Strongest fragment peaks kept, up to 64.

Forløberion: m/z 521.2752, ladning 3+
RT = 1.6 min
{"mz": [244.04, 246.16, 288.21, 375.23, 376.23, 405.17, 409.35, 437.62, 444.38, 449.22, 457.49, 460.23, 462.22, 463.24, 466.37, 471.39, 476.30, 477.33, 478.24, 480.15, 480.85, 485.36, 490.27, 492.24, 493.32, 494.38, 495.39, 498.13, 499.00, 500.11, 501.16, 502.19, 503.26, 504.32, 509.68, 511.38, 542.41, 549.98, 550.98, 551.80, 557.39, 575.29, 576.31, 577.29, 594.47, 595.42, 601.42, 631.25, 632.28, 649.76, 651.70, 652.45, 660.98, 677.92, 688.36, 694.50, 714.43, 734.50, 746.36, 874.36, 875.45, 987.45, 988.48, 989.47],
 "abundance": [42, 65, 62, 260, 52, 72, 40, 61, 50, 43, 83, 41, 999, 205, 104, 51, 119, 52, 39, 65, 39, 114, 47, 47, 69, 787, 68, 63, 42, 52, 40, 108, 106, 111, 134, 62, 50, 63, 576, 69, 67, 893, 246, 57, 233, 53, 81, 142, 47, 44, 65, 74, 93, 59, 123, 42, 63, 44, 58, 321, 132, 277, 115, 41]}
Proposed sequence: [Acetyl]-AQYLIDQLLSEAR
Reliability: 80%
Could also be: -
Neutral mass: 1560.804 Da
Fragment matches: y4 = 462.22, y5 = 575.29, b8++ = 494.38, b9++ = 550.98, b7 = 874.36, b8 = 987.45, y3 = 375.23, y5 isotope = 576.31, b10++ = 594.47, y4 isotope = 463.24, b5 = 631.25, b7 isotope = 875.45, y6 = 688.36, b8 isotope = 988.48, b8-H2O++ = 485.36, y8++ = 466.37, y11++ = 660.98, b3 = 405.17, y2 = 246.16, b6 = 746.36, y3 isotope = 376.23, b5 isotope = 632.28, a4 = 490.27

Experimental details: Digestion: trypsin. Instrument of acquisition: LTQ Orbitrap Velos. MS2 resolution: low (0.5 m/z tolerance).